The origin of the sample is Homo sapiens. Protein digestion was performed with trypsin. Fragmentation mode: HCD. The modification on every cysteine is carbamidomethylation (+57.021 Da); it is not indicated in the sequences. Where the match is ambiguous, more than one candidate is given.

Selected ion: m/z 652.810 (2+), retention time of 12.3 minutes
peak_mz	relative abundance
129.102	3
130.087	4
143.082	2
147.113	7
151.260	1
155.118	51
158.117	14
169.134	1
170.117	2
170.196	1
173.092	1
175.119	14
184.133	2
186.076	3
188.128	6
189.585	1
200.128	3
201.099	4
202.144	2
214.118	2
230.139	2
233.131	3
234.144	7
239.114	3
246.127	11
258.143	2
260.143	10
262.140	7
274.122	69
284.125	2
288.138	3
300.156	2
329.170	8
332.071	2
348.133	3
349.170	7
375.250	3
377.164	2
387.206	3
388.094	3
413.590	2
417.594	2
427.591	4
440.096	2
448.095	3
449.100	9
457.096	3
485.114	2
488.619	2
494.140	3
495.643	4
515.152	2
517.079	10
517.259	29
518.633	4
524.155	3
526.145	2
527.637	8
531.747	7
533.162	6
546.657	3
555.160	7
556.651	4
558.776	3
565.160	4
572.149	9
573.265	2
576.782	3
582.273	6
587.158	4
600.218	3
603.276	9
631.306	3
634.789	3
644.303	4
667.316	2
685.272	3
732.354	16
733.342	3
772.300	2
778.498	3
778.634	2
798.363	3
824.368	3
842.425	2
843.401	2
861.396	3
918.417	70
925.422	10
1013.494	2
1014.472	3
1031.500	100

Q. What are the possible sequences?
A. [Carbamyl]-VMLGETNPADSK
Match confidence: high

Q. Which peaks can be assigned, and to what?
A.
y1-H2O: 129.102
y1-NH3: 130.087
b1: 143.082
y1: 147.113
y2: 234.144
a2: 246.127
b2: 274.122
internal PAD: 284.125
internal LGE: 300.156
y3: 349.170
b3: 387.206
y5: 517.259
b5: 573.265
y6: 631.306
prec-NH3 2+: 644.303
y7: 732.354
y8: 861.396
y9: 918.417
y10-H2O: 1013.494
y10-NH3: 1014.472
y10: 1031.500

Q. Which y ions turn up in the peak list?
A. y1, y2, y3, y5, y6, y7, y8, y9 and y10.

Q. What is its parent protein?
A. Putative nucleoside diphosphate kinase (NME2P1, O60361), residues 74 to 85 (other genes whose proteins hold it: 2).